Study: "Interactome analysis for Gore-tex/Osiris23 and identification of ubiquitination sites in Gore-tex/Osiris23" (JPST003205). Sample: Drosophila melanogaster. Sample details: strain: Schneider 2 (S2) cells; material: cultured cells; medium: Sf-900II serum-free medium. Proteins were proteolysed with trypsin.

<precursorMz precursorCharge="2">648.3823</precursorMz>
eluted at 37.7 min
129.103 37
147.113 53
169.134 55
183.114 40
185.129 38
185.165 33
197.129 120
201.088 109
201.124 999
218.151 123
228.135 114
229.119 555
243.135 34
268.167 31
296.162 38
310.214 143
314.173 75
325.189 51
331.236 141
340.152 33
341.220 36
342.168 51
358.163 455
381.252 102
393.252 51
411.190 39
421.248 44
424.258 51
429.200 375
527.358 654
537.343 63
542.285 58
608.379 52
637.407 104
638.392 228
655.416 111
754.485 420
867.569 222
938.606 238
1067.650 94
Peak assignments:
129.103  y1-H2O
147.113  y1
169.134  internal PV-CO
185.129  internal AI
197.129  internal PV
201.088  internal EA
201.124  a2
218.151  y2
228.135  internal VQ
229.119  b2
243.135  internal LE
296.162  internal LEA-H2O
310.214  internal PVI
314.173  internal LEA
325.189  internal VQP
331.236  y3
340.152  b3-H2O
341.220  internal IVQ
358.163  b3
381.252  internal PVIA
411.190  b4-H2O
424.258  internal VQPV
429.200  b4
527.358  y5
542.285  b5
638.392  y6-NH3
655.416  y6
754.485  y7
867.569  y8
938.606  y9
1067.650  y10
Rank 1: DLEAIVQPVIAK [confident, 99%]
Chemical formula: C59H102N14O18 | Theoretical neutral mass: 1294.7497 Da | Explained intensity: 93% | Backbone bonds with an ion: 9 of 11 | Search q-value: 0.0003 | Protein match: Endoplasmic reticulum chaperone BiP (Hsc70-3, P29844) | Location: 622-633 | Organism: Drosophila melanogaster | Order not fixed by the main ion series: D1-L2, P8-V9